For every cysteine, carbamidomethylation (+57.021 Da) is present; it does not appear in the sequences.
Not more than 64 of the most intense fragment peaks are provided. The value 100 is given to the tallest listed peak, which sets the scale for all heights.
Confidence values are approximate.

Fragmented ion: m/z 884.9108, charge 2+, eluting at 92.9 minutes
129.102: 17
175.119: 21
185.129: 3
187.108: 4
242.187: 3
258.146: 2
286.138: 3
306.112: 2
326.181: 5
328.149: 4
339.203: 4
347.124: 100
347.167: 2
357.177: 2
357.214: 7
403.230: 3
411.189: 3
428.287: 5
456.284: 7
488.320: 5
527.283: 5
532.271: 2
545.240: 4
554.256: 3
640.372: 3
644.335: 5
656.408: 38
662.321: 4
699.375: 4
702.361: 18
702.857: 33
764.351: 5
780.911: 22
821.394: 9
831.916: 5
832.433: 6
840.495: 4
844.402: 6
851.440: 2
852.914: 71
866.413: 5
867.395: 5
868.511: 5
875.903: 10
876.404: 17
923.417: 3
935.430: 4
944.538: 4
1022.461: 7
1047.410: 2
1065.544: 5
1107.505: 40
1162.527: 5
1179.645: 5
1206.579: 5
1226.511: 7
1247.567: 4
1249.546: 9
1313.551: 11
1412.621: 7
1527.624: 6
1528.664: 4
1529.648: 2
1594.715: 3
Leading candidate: KLDVSGM(ox)SGNTMEIDR
Estimated confidence: 99%
Cleavages seen: 10 of 15
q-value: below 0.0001
Interpreted peaks: 175.119 [y(1)], 242.187 [b(2)], 339.203 [b(3)-H2O], 357.214 [b(3)], 403.230 [y(3)], 428.287 [a(4)], 456.284 [b(4)], 532.271 [y(4)], 545.240 [b(11)-NH3^2], 764.351 [y(6)], 852.914 [precursor-CH4SO^2], 875.903 [precursor-H2O^2], 876.404 [precursor-NH3^2], 935.430 [y(8)], 1022.461 [y(9)], 1226.511 [y(11)], 1249.546 [y(12)-CH4SO], 1313.551 [y(12)], 1412.621 [y(13)], 1527.624 [y(14)], 1594.715 [b(15)]

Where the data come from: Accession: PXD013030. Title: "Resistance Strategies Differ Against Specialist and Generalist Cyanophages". Recorded for this sample: organism: Synechococcus; treatment: uninfected. Proteolysis was carried out with trypsin. Spectra were recorded on Q Exactive using HCD fragmentation.